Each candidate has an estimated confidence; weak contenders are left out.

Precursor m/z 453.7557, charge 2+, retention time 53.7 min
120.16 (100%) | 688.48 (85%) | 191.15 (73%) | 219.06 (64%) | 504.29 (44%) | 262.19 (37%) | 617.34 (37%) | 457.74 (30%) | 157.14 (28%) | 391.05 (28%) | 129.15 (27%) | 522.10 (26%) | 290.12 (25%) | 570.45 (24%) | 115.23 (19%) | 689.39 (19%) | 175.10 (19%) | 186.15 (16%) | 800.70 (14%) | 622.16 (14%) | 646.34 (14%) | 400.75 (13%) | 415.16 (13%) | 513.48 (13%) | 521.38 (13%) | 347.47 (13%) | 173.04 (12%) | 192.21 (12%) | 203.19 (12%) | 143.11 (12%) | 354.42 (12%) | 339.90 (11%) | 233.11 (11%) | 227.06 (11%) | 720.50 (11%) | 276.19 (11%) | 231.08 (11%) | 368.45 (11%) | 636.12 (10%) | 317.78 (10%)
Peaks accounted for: 120.16 (imm F), 157.14 (y1-H2O), 175.10 (y1), 191.15 (a2), 219.06 (b2), 262.19 (y2 or a3), 290.12 (b3), 391.05 (y3), 504.29 (y4), 617.34 (y5), 688.48 (y6), 689.39 (y6 13C)
Ranking:
* AFALLESR	0.99
Molecular formula: C41H67N11O12
Precursor mass error: -0.2 ppm
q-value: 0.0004
Order not shown by the fragments: A1-F2, E6-S7

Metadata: Species of origin: Methylorubrum extorquens PA1. Conditions of this sample: strain: PA1; material: bacterial cells. Digestion: trypsin. MS/MS on Orbitrap Fusion, fragmentation by HCD. The fragment scans are low resolution (about ±0.5 m/z).